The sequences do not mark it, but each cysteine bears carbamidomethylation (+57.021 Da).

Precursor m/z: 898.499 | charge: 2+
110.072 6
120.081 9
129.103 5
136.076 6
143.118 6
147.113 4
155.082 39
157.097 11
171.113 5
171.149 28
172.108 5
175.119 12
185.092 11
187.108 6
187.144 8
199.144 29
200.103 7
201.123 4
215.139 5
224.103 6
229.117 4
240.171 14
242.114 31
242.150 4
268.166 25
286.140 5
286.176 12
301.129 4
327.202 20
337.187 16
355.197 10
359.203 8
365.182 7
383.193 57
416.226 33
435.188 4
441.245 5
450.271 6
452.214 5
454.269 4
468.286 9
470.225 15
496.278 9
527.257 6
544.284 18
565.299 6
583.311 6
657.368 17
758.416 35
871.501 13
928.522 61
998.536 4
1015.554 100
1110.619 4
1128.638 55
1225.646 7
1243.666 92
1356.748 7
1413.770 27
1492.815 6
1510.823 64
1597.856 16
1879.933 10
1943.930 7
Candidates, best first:
- VVSPGIDLSGLTLQGPSR (confidence 99%)
PTMs: none | Molecular formula: C78H134N22O26 | Intensity explained: 84% | Bond coverage: 15 of 17 | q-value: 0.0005 | Protein match: Mothers against decapentaplegic homolog (LOC118278179, A0A2H1W0N3) | Position in protein: 132-149 | Protein's organism: Spodoptera frugiperda | Precursor neutral mass: 1794.983 Da | Residues whose order the peaks leave open: P16-S17
Explained peaks: 175.119 y1 +R | 359.203 y3 +PS | 416.226 y4 +G | 544.284 y5 +Q | 657.368 y6 +L | 758.416 y7 +T | 871.501 y8 +L | 928.522 y9 +G | 1015.554 y10 +S | 1128.638 y11 +L | 1243.666 y12 +D | 1356.748 y13 +I | 1413.770 y14 +G | 1510.823 y15 +P | 1597.856 y16 +S | 199.144 b2 +VV | 286.176 b3 +S | 527.257 y5-NH3 | 998.536 y10-NH3 | 1110.619 y11-H2O | 1225.646 y12-H2O | 1492.815 y15-H2O | 268.166 b3-H2O | 171.149 a2 | 143.118 int. GI-CO | 155.082 int. PG | 157.097 int. SP-CO | 171.113 int. GI | 185.092 int. SP | 187.108 int. VS | 187.144 int. LT-CO | 201.123 int. LS | 215.139 int. LT | 224.103 int. SPG-H2O | 229.117 int. ID | 242.114 int. SPG | 242.150 int. LQ | 286.140 int. GID | 355.197 int. SPGI | 383.193 int. PGID | 496.278 int. PGIDL | 583.311 int. PGIDLS

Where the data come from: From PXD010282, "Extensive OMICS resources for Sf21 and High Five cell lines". Organisms in this study: Spodoptera frugiperda and Trichoplusia ni. Enzymatic digestion was performed using trypsin. Multiply charged fragments may be listed at their singly charged m/z, since the data were charge-deconvoluted.